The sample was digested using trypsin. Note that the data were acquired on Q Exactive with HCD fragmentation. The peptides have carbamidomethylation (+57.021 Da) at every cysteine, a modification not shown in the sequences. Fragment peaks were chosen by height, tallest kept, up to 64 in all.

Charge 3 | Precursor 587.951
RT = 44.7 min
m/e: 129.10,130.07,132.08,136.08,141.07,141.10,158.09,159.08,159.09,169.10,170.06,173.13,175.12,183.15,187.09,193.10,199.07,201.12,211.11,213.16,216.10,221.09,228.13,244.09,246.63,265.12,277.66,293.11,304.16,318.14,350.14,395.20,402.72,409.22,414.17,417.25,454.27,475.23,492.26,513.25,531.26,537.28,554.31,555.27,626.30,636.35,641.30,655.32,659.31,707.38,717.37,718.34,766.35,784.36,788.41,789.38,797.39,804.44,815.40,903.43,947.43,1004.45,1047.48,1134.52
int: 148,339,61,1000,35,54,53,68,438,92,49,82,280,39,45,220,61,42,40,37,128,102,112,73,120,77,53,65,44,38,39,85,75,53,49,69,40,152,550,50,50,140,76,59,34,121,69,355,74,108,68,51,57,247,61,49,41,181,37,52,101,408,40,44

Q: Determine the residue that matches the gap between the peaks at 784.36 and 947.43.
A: They sit 163.07 apart, and that matches tyrosine (Y) (residue mass 163.06).

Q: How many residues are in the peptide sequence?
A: Residues: 15.

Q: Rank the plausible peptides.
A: VQSGTWVGYQ[+0.9840]YPGYR
Confidence: 99%
Other contenders: none

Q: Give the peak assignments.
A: [(136.08, "immonium Y"), (492.26, "y4"), (159.09, "immonium W"), (1004.45, "y8"), (655.32, "y5"), (175.12, "y1"), (784.36, "y6"), (193.10, "internal-GY-CO"), (475.23, "y4-NH3"), (216.10, "internal-QS"), (246.63, "y4^2"), (228.13, "b2"), (221.09, "internal-GY"), (947.43, "y7"), (395.20, "y3"), (265.12, "internal-YQ[+0.9840]-CO"), (659.31, "b6"), (641.30, "b6-H2O"), (159.08, "internal-GT"), (293.11, "internal-YQ[+0.9840]"), (158.09, "y1-NH3"), (797.39, "b8-H2O"), (211.11, "b2-NH3"), (350.14, "internal-GYQ[+0.9840]"), (318.14, "internal-YPG"), (815.40, "b8"), (141.07, "internal-GT-H2O")]

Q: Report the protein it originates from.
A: Beta-crystallin B2 (CRYBB2, P43320), residues 146 to 160.